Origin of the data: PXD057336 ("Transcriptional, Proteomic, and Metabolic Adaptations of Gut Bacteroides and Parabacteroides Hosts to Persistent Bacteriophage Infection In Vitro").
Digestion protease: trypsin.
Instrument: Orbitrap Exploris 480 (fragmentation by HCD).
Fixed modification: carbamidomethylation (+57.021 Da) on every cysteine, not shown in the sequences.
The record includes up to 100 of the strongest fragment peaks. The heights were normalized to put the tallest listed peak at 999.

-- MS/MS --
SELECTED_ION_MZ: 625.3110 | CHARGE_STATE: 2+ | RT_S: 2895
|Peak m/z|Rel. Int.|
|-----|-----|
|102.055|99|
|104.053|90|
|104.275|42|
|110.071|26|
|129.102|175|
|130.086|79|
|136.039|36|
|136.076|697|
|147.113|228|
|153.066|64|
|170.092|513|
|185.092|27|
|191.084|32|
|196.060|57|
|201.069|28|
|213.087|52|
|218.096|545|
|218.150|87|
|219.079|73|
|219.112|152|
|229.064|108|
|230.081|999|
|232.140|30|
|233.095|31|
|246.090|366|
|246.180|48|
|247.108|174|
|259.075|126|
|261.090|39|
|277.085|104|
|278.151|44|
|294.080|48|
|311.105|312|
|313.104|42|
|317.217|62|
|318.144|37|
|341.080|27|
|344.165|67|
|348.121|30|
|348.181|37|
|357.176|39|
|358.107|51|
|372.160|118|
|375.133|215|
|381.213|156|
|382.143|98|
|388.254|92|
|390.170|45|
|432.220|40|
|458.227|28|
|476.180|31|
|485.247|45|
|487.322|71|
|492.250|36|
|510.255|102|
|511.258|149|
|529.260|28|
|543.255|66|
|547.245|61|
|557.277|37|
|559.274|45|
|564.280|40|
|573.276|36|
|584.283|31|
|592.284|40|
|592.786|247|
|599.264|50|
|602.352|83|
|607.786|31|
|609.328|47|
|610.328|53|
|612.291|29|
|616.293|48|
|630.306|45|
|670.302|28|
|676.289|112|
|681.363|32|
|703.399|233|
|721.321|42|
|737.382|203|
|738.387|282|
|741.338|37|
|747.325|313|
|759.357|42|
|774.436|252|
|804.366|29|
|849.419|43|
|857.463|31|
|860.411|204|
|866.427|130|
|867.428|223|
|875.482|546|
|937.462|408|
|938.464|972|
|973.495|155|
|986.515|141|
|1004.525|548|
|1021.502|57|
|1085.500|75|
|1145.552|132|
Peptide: NMETATDVAAVK
ID confidence: almost certain
Not ruled out: n/a
Mass error: +4.4 ppm | Share of listed intensity explained: 32% | Backbone bonds with an ion: 10 of 11 | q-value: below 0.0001 | Protein: Protein GrpE (grpE, A0A412XUZ5) | Protein's organism: Bacteroides intestinalis
Annotation:
* 102.055 = immonium E
* 104.053 = immonium M
* 129.102 = y1-H2O+
* 130.086 = y1-NH3+
* 147.113 = y1+
* 218.096 = a2+
* 229.064 = b2-NH3+
* 246.090 = b2+
* 246.180 = y2+
* 317.217 = y3+
* 357.176 = DVAA internal
* 358.107 = b3-NH3+
* 375.133 = b3+
* 388.254 = y4+
* 476.180 = b4+
* 487.322 = y5+
* 559.274 = y11-H2O++
* 602.352 = y6+
* 703.399 = y7+
* 774.436 = y8+
* 857.463 = y9-H2O+
* 875.482 = y9+
* 986.515 = y10-H2O+
* 1004.525 = y10+
* 1085.500 = b11-H2O+
Further peaks fit a co-eluting peptide: YM(ox)AEGAVEYAK [z=2] - y2+ 218.150, b2+ 311.105, y3+ 381.213, b3+ 382.143, y4+ 510.255, y5+ 609.328, y7+ 737.382, y8+ 866.427, y9+ 937.462